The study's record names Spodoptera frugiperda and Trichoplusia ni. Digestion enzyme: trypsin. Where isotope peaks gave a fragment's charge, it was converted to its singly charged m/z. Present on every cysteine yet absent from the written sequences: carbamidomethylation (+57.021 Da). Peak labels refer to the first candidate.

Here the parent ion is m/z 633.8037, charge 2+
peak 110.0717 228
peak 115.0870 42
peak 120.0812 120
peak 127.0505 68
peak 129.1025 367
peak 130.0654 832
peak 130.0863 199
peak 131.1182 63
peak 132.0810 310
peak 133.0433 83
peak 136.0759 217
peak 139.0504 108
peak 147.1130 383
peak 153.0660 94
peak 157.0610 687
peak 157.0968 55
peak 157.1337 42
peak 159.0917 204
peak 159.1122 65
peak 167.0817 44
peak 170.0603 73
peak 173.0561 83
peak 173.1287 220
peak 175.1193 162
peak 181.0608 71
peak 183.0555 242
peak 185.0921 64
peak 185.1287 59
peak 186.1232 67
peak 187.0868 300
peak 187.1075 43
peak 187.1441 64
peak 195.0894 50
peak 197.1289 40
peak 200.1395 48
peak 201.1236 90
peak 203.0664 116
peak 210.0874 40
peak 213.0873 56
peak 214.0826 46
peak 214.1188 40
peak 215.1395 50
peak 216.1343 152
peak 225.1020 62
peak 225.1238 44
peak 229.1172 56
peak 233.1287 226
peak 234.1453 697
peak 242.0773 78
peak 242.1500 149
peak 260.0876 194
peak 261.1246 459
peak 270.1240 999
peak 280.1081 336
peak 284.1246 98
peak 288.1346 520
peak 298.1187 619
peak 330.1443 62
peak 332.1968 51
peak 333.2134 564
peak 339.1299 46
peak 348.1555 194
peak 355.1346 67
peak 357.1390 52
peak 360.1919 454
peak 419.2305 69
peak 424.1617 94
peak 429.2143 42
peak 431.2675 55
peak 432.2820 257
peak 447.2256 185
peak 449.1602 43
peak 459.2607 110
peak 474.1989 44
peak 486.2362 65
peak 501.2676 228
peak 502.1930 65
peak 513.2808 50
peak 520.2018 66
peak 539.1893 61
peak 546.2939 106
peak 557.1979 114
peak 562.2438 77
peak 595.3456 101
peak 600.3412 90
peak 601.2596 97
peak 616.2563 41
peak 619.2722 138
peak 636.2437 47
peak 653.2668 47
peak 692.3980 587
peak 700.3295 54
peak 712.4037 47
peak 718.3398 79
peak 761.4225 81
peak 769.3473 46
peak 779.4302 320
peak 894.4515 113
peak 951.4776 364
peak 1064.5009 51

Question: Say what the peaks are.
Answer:
129.1025	y1-H2O
130.0863	y1-NH3
136.0759	Y immonium
147.1130	y1
159.0917	W immonium
216.1343	y2-H2O
234.1453	y2
242.0773	int(GDS-H2O)
260.0876	int(GDS)
288.1346	a2
298.1187	b2-H2O
330.1443	int(SPY-H2O)
333.2134	y3
348.1555	int(SPY)
357.1390	int(GDSP)
360.1919	int(PYV)
432.2820	y4
447.2256	int(SPYV)
459.2607	int(PYVV)
546.2939	int(PYVVS)
557.1979	b5-H2O
595.3456	y5
692.3980	y6
761.4225	y7-H2O
779.4302	y7
894.4515	y8
951.4776	y9

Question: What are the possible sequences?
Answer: EWGDSPYVVSK (99%)

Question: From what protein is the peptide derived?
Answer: carbonyl reductase (NADPH) (SFRICE_036161, A0A2H1WQN1, Spodoptera frugiperda), residues 189 to 199; number of other genes with the same peptide: 1.

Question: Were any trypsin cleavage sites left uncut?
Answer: None were missed.